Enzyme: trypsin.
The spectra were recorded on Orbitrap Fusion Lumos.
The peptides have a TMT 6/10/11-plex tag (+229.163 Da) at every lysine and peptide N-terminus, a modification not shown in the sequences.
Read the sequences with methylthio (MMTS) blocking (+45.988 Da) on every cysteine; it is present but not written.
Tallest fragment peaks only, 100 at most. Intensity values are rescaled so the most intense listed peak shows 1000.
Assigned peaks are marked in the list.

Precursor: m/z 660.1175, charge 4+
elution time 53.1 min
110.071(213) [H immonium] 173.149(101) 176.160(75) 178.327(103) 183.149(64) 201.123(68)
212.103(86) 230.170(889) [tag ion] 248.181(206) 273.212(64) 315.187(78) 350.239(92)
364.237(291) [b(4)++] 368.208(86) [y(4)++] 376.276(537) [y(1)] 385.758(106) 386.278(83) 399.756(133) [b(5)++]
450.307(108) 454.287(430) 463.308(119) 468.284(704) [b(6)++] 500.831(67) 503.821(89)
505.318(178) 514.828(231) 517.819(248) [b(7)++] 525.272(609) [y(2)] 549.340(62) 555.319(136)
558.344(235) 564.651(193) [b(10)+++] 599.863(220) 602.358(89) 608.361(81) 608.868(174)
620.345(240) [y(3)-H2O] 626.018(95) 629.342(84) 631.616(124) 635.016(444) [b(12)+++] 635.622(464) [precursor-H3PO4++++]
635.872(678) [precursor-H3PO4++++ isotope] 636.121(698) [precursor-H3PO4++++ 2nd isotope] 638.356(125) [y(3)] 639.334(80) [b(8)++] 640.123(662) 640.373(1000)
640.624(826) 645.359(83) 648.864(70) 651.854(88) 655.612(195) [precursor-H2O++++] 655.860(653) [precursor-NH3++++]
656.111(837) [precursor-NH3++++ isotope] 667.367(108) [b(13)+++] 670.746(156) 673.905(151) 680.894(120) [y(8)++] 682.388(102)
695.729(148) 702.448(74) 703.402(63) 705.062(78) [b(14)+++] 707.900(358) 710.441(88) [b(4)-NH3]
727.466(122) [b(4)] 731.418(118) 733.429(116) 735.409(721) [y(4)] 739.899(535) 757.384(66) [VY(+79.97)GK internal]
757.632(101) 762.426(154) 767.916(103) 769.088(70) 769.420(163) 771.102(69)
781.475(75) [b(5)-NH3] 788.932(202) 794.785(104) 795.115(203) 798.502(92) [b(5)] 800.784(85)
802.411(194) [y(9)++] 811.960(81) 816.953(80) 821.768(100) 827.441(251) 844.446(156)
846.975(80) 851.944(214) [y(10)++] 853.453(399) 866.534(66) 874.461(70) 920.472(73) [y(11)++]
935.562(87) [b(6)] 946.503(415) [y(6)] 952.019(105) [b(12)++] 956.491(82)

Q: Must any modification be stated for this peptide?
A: Yes, this peptide has phosphorylation on Y8.

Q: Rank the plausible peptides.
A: LRVEAHVY(+79.97)GKPNPICK
Confidence: 0.99

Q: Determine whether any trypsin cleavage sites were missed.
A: Missed cleavage count: 1; located after R2.

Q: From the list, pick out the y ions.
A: y1, y2, y3, y4, y6, y8, y9, y10 and y11.